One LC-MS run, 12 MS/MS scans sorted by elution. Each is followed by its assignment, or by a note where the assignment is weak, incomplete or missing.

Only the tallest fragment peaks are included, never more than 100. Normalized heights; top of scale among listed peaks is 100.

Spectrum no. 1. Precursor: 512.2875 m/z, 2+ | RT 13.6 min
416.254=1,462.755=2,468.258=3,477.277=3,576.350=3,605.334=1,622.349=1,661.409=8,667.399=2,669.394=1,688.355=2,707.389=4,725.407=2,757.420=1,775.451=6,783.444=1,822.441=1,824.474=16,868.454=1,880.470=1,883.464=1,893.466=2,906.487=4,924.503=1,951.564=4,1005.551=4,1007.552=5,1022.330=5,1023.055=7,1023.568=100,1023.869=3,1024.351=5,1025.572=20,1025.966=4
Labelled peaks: 661.409 -> y6+, 824.474 -> y7+ +Y, 775.451 -> b7+, 906.487 -> b8+ +M, 468.258 -> y8-NH3++, 757.420 -> b7-H2O+, 1023.568 -> parent+
Potential peptides: {"AQYGKKVMV": 0.90}
Elemental formula: C46H78N12O12S | Monoisotopic mass: 1022.5583 Da | Cleavages seen: 4 of 8 | Stretches of unproven order: A1-Q2, G4-V7

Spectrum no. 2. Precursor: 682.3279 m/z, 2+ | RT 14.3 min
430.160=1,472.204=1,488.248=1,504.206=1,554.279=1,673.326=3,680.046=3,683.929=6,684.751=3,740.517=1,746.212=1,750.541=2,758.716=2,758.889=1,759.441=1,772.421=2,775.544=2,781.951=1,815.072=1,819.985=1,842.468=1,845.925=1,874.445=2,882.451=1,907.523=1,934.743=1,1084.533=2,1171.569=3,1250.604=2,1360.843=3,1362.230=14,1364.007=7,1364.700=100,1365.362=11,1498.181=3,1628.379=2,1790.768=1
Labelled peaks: -
Potential peptides: no peptide assigned

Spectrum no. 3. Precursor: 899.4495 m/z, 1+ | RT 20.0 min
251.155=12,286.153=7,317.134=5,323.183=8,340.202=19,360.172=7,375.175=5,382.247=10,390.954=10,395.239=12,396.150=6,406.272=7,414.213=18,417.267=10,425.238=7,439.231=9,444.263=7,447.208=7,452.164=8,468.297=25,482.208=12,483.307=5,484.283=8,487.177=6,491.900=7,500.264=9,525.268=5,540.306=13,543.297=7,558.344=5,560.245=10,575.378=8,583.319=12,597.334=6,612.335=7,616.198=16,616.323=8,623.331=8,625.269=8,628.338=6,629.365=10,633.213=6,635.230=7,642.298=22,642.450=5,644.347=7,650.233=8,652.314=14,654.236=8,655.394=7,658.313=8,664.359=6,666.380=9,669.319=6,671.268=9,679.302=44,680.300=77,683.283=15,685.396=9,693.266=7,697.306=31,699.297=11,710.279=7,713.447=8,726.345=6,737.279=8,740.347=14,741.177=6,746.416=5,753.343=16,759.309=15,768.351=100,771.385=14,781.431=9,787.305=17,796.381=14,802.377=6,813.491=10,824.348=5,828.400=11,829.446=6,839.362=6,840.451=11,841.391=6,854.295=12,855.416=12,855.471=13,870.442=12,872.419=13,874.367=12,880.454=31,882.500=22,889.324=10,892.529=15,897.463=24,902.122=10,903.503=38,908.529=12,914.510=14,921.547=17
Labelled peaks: 340.202 -> y3+ +HAL, 468.297 -> y4+ +K, 583.319 -> y5+ +D, 828.400 -> y7+ +NM, 317.134 -> b3+ +ANM, 560.245 -> b5+ +DK, 697.306 -> b6+ +H, 768.351 -> b7+ +A, 679.302 -> b6-H2O+, 680.300 -> b6-NH3+, 669.319 -> a6+, 740.347 -> a7+, 375.175 -> int MDK
Potential peptides: {"ANMDKHAL": 0.95}
Elemental formula: C37H62N12O12S | Monoisotopic mass: 898.4331 Da | Cleavages seen: 6 of 7 | Stretches of unproven order: N2-M3

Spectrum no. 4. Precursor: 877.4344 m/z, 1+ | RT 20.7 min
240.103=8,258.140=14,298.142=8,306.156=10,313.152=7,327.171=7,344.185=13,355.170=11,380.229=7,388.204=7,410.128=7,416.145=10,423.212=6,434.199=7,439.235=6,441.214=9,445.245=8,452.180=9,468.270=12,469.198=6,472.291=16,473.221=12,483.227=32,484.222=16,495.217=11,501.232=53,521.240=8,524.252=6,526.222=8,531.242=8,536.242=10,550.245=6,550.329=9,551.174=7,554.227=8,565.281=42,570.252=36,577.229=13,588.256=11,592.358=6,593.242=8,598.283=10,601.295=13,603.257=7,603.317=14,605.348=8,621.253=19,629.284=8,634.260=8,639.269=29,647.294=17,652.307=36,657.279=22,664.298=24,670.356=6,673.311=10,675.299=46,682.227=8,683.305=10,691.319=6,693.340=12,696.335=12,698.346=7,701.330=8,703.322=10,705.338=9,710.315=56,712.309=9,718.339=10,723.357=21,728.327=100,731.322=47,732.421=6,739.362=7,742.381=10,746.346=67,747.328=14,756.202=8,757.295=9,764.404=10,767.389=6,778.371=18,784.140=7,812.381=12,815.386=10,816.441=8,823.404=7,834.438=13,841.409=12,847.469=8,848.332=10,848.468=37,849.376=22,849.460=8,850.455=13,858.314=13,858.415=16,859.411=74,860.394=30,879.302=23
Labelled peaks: 565.281 -> y6+, 652.307 -> y7+ +S, 723.357 -> y8+ +A, 313.152 -> b4+, 501.232 -> b6+ +ST, 588.256 -> b7+ +S, 675.299 -> b8+ +S, 746.346 -> b9+ +A, 705.338 -> y8-H2O+, 483.227 -> b6-H2O+, 570.252 -> b7-H2O+, 657.279 -> b8-H2O+, 728.327 -> b9-H2O+, 647.294 -> a8+, 718.339 -> a9+, 859.411 -> parent-H2O+, 860.394 -> parent-NH3+, 531.242 -> int PASSTS, 484.222 -> b6-H2O+ 13C
Potential peptides: {"GPASSTSSAL": 0.95}
Elemental formula: C35H60N10O16 | Monoisotopic mass: 876.4189 Da | Cleavages seen: 7 of 9 | Stretches of unproven order: G1-P2, S5-T6

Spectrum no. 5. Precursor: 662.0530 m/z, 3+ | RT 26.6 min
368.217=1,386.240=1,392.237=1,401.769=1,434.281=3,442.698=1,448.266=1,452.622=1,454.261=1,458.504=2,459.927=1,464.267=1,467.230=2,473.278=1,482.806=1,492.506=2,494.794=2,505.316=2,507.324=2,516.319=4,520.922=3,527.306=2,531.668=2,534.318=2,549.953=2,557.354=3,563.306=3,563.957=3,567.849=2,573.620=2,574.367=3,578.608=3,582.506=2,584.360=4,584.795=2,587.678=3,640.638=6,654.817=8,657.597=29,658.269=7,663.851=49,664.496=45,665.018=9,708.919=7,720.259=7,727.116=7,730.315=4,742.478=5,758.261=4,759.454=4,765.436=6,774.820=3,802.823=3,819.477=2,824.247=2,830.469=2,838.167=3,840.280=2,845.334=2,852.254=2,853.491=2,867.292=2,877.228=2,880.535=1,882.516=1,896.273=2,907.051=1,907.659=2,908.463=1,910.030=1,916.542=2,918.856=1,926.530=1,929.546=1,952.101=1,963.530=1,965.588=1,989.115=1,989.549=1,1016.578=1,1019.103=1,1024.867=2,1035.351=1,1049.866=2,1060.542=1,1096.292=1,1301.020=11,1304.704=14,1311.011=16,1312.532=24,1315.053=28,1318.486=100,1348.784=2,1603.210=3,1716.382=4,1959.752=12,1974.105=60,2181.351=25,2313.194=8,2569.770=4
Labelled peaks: -
Potential peptides: none found

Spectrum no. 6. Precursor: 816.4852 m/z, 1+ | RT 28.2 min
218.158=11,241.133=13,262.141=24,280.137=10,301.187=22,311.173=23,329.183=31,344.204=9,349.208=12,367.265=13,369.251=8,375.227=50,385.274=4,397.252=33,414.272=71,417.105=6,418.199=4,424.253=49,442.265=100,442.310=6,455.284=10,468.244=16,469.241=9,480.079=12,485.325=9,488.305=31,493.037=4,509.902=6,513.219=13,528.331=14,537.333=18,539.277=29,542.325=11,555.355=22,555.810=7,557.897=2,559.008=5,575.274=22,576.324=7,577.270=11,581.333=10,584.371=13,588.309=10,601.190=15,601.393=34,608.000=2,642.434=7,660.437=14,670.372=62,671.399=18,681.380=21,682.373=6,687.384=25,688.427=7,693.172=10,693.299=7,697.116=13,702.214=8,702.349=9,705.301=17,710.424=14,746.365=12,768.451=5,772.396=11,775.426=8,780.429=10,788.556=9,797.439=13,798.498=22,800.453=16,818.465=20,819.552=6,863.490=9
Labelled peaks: 262.141 -> y2+ +DK, 375.227 -> y3+ +L, 488.305 -> y4+ +L, 601.393 -> y5+ +L, 688.427 -> y6+ +S, 329.183 -> b4+, 442.265 -> b5+ +L, 555.355 -> b6+ +L, 670.372 -> b7+ +D, 584.371 -> y5-NH3+, 671.399 -> y6-NH3+, 311.173 -> b4-H2O+, 424.253 -> b5-H2O+, 537.333 -> b6-H2O+, 301.187 -> a4+, 414.272 -> a5+, 798.498 -> parent-H2O+, 455.284 -> int LLLD
Potential peptides: {"AGSLLLDK": 0.95}
Elemental formula: C36H65N9O12 | Monoisotopic mass: 815.4753 Da | Cleavages seen: 6 of 7 | Stretches of unproven order: A1-G2

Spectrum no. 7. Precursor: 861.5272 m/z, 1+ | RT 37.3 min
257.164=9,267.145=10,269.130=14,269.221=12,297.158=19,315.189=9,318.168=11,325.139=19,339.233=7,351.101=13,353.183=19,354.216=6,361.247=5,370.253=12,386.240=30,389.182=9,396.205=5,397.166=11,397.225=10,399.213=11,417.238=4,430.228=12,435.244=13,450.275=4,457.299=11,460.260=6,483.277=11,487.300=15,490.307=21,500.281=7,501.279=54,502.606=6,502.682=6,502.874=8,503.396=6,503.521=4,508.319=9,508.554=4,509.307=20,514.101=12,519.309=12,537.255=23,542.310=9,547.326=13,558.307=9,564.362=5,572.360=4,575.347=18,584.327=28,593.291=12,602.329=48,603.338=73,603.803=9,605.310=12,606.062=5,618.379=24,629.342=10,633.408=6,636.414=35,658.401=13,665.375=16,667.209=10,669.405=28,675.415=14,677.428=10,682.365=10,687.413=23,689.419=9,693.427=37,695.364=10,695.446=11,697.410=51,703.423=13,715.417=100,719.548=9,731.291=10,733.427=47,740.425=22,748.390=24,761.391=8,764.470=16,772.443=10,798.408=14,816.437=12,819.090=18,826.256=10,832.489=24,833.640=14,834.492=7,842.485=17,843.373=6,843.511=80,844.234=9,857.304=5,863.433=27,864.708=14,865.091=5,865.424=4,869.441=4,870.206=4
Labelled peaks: 361.247 -> y3+ +TIK, 508.319 -> y4+ +F, 636.414 -> y5+ +K, 693.427 -> y6+ +G, 764.470 -> y7+ +A, 354.216 -> b4+, 501.279 -> b5+ +F, 602.329 -> b6+ +T, 715.417 -> b7+ +I, 490.307 -> y4-H2O+, 675.415 -> y6-H2O+, 483.277 -> b5-H2O+, 584.327 -> b6-H2O+, 697.410 -> b7-H2O+, 687.413 -> a7+, 843.511 -> parent-H2O+, 257.164 -> int AGK
Potential peptides: {"PAGKFTIK": 0.98}
Elemental formula: C41H68N10O10 | Monoisotopic mass: 860.5120 Da | Cleavages seen: 7 of 7 | Stretches of unproven order: none

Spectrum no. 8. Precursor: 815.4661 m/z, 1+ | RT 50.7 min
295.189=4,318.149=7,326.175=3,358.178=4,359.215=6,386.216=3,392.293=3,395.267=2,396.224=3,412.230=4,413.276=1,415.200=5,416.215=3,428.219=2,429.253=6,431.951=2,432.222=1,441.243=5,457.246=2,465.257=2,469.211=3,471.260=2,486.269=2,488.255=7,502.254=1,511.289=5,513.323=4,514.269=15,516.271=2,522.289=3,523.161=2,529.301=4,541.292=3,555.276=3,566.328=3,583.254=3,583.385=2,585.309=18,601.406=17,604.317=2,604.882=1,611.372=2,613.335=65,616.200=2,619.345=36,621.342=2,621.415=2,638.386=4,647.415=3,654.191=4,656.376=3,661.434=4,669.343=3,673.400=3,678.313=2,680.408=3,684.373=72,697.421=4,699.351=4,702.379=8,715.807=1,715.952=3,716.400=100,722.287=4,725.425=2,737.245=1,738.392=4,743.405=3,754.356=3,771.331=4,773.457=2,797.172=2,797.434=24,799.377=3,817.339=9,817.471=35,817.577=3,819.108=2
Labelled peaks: 522.289 -> y5+, 619.345 -> y6+ +P, 716.400 -> y7+ +P, 457.246 -> b4+, 514.269 -> b5+ +G, 613.335 -> b6+ +V, 684.373 -> b7+ +A, 429.253 -> a4+, 486.269 -> a5+, 656.376 -> a7+, 318.149 -> int PYG, 358.178 -> int PPY, 415.200 -> int PPYG, 488.255 -> int PYGVA, 585.309 -> int PPYGVA
Potential peptides: {"VPPYGVAL": 0.95}
Elemental formula: C40H62N8O10 | Monoisotopic mass: 814.4589 Da | Cleavages seen: 7 of 7 | Stretches of unproven order: none

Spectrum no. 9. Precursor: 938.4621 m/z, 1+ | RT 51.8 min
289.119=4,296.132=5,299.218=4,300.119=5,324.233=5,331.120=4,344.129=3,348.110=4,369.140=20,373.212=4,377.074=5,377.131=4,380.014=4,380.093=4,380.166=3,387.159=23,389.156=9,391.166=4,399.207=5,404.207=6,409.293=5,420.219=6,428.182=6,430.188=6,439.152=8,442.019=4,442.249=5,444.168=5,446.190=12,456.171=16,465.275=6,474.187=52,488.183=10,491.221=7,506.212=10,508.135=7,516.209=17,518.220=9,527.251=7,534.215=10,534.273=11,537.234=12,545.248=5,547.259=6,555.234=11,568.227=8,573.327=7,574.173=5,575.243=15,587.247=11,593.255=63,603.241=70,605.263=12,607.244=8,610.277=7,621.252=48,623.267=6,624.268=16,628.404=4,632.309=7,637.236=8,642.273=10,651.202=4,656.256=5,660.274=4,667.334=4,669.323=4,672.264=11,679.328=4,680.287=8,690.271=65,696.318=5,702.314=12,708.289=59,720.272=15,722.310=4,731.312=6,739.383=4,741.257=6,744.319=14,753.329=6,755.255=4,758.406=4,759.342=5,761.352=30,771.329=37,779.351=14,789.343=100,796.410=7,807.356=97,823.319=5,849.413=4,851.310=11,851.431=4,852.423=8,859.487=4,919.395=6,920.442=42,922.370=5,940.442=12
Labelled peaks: 465.275 -> y4+, 667.334 -> y6+ +DS, 851.431 -> y8+ +PS, 387.159 -> b4+, 474.187 -> b5+ +S, 621.252 -> b6+ +F, 708.289 -> b7+ +S, 807.356 -> b8+ +V, 369.140 -> b4-H2O+, 456.171 -> b5-H2O+, 603.241 -> b6-H2O+, 690.271 -> b7-H2O+, 789.343 -> b8-H2O+, 446.190 -> a5+, 593.255 -> a6+, 680.287 -> a7+, 920.442 -> parent-H2O+, 300.119 -> int PSD
Potential peptides: {"SPSDSFSVL": 0.95}
Elemental formula: C41H63N9O16 | Monoisotopic mass: 937.4393 Da | Cleavages seen: 7 of 8 | Stretches of unproven order: P2-S3

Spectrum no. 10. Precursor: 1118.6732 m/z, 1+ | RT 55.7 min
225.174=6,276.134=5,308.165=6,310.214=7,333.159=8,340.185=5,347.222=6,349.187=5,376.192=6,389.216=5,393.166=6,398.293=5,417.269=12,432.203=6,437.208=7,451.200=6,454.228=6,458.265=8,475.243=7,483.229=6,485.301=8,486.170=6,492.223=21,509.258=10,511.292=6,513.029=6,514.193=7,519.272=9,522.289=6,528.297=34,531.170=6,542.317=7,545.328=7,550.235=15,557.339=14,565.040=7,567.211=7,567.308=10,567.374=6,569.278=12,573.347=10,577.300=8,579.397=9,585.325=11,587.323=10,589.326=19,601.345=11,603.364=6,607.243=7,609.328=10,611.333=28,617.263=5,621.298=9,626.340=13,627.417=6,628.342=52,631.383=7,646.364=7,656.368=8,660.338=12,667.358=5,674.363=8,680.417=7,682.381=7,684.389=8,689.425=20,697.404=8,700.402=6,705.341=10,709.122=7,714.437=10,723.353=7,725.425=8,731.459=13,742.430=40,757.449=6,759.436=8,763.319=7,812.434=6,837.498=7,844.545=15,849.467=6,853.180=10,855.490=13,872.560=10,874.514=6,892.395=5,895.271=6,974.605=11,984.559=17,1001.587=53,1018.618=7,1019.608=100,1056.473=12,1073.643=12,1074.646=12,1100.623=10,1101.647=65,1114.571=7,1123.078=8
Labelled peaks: 849.467 -> y7+, 417.269 -> b3+ +RIF, 545.328 -> b4+ +Q, 646.364 -> b5+ +T, 759.436 -> b6+ +L, 872.560 -> b7+ +L, 1001.587 -> b8+ +E, 684.389 -> y6-H2O+, 528.297 -> b4-NH3+, 628.342 -> b5-H2O+, 742.430 -> b6-NH3+, 855.490 -> b7-NH3+, 984.559 -> b8-NH3+, 731.459 -> a6+, 844.545 -> a7+, 1100.623 -> parent-H2O+, 1101.647 -> parent-NH3+, 389.216 -> int IFQ
Potential peptides: {"RIFQTLLEV": 0.95}
Elemental formula: C52H87N13O14 | Monoisotopic mass: 1117.6495 Da | Cleavages seen: 7 of 8 | Stretches of unproven order: R1-I2

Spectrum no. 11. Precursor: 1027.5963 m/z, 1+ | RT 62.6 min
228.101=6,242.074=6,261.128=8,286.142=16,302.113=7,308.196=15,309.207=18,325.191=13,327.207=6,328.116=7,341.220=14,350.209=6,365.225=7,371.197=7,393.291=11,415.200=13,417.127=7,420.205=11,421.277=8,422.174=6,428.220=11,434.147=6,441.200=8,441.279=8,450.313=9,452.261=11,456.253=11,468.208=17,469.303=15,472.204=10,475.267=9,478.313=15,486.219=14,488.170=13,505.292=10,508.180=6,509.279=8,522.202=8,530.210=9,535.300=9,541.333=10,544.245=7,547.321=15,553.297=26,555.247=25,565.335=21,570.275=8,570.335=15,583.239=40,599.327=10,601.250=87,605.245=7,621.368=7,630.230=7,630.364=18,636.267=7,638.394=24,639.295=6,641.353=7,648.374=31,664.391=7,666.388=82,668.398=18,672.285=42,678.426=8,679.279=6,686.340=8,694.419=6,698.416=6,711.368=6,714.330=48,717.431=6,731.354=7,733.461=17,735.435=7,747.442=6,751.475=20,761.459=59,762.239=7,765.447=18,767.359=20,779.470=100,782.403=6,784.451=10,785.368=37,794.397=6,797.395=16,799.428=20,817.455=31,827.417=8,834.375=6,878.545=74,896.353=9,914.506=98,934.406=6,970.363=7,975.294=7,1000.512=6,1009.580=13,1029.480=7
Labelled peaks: 817.455 -> y8+, 914.506 -> y9+ +P, 308.196 -> b3+ +LPP, 421.277 -> b4+ +L, 478.313 -> b5+ +G, 565.335 -> b6+ +S, 666.388 -> b7+ +T, 779.470 -> b8+ +I, 878.545 -> b9+ +V, 799.428 -> y8-H2O+, 547.321 -> b6-H2O+, 648.374 -> b7-H2O+, 761.459 -> b8-H2O+, 393.291 -> a4+, 450.313 -> a5+, 638.394 -> a7+, 751.475 -> a8+, 1009.580 -> parent-H2O+, 365.225 -> int PPLG, 456.253 -> int PLGST, 553.297 -> int PPLGST
Potential peptides: {"LPPLGSTIVM": 0.98}
Elemental formula: C47H82N10O13S | Monoisotopic mass: 1026.5784 Da | Cleavages seen: 9 of 9 | Stretches of unproven order: none

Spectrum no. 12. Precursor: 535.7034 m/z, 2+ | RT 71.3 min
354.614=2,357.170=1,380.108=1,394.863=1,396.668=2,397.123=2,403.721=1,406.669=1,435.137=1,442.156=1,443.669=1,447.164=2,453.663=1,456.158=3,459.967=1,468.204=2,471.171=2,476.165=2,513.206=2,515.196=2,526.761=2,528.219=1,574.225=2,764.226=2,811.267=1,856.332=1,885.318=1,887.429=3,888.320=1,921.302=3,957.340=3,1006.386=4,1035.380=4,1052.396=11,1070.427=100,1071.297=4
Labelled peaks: -
Potential peptides: no reliable match

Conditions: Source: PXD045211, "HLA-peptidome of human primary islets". Taxon: Homo sapiens. Experimental condition: material: pancreatic islets; clinical group: non-diabetic donor; treatment: none (untreated); extract: HLA class I-bound peptides (W6/32 immunoprecipitation). There was no protease digestion in this experiment. Instrument used: timsTOF SCP.